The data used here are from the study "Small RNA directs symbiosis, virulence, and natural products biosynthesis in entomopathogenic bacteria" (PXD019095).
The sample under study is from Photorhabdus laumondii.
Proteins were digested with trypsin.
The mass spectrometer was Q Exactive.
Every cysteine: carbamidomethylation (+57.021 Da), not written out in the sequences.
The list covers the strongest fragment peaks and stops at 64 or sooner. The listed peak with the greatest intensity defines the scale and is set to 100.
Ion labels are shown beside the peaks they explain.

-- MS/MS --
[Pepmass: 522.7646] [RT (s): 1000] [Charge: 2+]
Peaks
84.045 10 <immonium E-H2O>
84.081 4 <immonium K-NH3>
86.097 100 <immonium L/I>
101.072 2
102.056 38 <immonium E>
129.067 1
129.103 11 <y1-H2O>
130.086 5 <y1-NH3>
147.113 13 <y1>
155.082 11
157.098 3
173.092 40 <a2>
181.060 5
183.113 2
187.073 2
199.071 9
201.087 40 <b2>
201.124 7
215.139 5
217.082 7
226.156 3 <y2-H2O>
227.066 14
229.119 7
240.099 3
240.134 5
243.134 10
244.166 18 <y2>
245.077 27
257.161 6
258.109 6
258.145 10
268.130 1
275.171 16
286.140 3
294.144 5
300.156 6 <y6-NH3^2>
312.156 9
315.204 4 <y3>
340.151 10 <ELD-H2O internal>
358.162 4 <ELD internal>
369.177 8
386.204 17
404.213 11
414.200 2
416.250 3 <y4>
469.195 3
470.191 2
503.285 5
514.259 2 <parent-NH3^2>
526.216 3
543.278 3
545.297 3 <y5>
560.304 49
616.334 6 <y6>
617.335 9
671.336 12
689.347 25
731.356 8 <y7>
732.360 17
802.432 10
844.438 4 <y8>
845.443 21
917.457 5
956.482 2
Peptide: AELDAETAPK
Confidence: 99%
Molecular formula: C44H73N11O18
Calculated mass: 1043.5135 Da
Mass error: +1.1 ppm
Species: Photorhabdus laumondii
Observed mass: 1043.515 Da
Order not fixed by the main ion series: A1-E2